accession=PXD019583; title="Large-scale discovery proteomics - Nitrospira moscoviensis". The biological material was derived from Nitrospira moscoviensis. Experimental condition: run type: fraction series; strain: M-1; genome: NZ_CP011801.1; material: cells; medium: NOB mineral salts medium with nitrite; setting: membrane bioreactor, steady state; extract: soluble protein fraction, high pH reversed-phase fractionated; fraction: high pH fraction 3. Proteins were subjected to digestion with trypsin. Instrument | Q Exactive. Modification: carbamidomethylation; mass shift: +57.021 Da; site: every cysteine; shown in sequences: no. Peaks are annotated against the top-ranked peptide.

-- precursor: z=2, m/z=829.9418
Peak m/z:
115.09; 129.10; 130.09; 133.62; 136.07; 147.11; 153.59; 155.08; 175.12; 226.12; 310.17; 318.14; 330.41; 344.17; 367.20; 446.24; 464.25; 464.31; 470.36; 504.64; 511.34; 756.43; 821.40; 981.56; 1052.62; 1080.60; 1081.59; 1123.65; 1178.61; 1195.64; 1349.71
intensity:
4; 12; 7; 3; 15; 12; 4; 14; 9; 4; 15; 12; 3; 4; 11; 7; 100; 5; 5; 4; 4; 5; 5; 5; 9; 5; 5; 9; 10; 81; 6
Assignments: 147.11 = y1 +K; 310.17 = y2 +Y; 367.20 = y3 +G; 464.25 = y4 +P; 511.34 = b5; 756.43 = b8 +STG; 1080.60 = b11 +PQV; 1195.64 = b12 +D; 1349.71 = b14 +PG; 129.10 = y1-H2O; 130.09 = y1-NH3; 446.24 = y4-H2O; 1178.61 = b12-NH3; 1052.62 = a11; 155.08 = int. GP; 226.12 = int. PQ; 318.14 = int. PGY; 136.07 = immonium Y
Ranked matches:
* RGLIASTGPQVDPGYK, secure, 99%
Modifications: none
Calculated mass: 1657.8788 Da
Backbone bonds with an ion: 7 of 15
Protein's organism: Nitrospira moscoviensis
Observed mass: 1657.869 Da